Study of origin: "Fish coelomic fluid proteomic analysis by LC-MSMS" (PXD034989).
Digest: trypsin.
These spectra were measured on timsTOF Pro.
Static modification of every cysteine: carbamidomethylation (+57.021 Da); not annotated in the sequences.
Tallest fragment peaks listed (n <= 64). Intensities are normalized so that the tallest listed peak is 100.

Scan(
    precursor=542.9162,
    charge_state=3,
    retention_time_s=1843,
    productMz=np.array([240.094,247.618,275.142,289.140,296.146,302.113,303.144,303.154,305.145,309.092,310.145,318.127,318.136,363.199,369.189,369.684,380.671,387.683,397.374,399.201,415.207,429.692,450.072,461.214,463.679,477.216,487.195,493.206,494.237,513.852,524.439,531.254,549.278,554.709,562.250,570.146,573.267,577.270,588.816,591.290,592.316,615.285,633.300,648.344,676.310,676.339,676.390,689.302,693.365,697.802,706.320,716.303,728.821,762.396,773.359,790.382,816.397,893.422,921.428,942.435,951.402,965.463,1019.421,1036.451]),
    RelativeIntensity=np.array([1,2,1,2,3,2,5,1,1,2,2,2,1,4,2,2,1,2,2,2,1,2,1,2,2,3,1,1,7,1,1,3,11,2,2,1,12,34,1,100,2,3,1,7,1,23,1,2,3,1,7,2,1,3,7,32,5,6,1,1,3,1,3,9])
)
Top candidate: YRQEVNMDPMSTR (confident, 99%)
Elemental formula: C66H107N21O23S2 | Explained intensity: 75%
What each peak is:
  363.199 y3+
  494.237 y4+
  591.290 y5+
  296.146 y5++
  706.320 y6+
  951.402 y8+
  577.270 b4+
  289.140 b4++
  676.339 b5+
  790.382 b6+
  921.428 b7+
  461.214 b7++
  1036.451 b8+
  477.216 y4-NH3+
  303.144 b2-NH3+
  773.359 b6-NH3+
  1019.421 b8-NH3+
  549.278 a4+
  648.344 a5+
  893.422 a7+